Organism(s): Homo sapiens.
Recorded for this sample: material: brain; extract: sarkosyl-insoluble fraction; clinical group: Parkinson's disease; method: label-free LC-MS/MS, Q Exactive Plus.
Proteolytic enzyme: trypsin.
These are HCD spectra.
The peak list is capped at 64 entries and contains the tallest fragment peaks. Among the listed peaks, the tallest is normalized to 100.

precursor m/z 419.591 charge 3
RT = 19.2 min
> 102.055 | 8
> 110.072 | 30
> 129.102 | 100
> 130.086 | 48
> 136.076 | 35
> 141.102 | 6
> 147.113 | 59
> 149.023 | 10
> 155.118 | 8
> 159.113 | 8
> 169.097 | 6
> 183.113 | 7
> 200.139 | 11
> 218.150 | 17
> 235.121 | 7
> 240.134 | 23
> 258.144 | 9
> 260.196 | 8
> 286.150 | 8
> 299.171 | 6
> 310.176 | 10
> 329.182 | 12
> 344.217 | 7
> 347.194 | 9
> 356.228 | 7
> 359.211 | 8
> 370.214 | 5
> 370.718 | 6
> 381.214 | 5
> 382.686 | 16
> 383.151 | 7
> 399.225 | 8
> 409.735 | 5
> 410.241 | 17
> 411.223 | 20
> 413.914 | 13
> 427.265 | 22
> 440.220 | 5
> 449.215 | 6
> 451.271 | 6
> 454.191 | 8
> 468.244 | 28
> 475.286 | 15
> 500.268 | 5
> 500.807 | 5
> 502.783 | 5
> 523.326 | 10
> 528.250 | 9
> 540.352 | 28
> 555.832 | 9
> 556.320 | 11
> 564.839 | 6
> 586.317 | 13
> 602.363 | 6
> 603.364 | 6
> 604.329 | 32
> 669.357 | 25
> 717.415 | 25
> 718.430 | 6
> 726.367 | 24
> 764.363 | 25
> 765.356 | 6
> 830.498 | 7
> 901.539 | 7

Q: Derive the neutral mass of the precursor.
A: Mass (neutral) 1255.751 Da, computed as (m/z − 1.00728) × 3.

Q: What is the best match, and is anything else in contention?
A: KQVAIIEKEAK [0.99]

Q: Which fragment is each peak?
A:
ion	m/z
y1-H2O	129.102
y1	147.113
y1-NH3	130.086
y5	604.329
b5	540.352
y6	717.415
b2-NH3	240.134
b4	427.265
b4-NH3	410.241
y2	218.150
y4	475.286
precursor-NH3^3	413.914
y5-H2O	586.317
y3-H2O	329.182
y2-H2O	200.139
y10-NH3^2	556.320
b5-NH3	523.326
b10^2	555.832
internal EK	258.144
y3	347.194
immonium E	102.055
y6^2	359.211
y7	830.498
y8	901.539
b3	356.228
y10^2	564.839
internal QVA	299.171
y8^2	451.271
internal IEKE	500.268
y9^2	500.807

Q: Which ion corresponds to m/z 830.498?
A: At m/z 830.498: y7, corresponding to the last 7 residues (IIEKEAK), charge 1+.

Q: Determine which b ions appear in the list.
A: b3, b4, b5 and b10.